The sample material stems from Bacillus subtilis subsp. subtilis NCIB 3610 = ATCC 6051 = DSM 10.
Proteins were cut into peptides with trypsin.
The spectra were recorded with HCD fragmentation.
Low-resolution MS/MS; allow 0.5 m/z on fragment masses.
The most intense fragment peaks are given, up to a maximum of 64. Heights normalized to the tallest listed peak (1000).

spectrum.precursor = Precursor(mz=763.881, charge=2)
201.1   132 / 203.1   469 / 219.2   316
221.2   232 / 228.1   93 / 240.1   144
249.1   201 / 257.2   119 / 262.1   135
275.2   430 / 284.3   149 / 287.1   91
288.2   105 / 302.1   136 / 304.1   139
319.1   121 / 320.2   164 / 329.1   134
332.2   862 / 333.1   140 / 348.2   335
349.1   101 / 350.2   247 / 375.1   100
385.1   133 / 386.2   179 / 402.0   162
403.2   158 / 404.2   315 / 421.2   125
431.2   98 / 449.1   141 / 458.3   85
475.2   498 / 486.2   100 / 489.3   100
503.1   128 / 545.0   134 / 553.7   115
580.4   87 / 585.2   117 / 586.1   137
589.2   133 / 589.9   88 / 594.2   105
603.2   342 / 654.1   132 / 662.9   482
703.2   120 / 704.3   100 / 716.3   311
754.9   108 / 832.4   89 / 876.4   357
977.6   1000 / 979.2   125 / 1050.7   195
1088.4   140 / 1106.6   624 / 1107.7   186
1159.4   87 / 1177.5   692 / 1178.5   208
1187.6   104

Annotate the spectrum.
203.1  b2
257.2  y2-H2O
275.2  y2
332.2  b3-H2O
350.2  b3
386.2  y3-H2O
404.2  y3
421.2  b4
458.3  y4-NH3
475.2  y4
489.3  y8 2+
553.7  y9 2+
589.2  y10 2+
603.2  y5
662.9  y11 2+
716.3  y6
754.9  precursor-H2O 2+
876.4  y7
977.6  y8
1106.6  y9
1107.7  y9 isotope
1177.5  y10
1178.5  y10 isotope

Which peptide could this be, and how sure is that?
TTFAETC(+57.02)LQAEKK
Est. probability: 0.99

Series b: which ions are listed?
b2, b3 and b4.

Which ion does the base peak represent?
m/z 977.6 is y8: the last 8 residues (TCLQAEKK), charge 1+.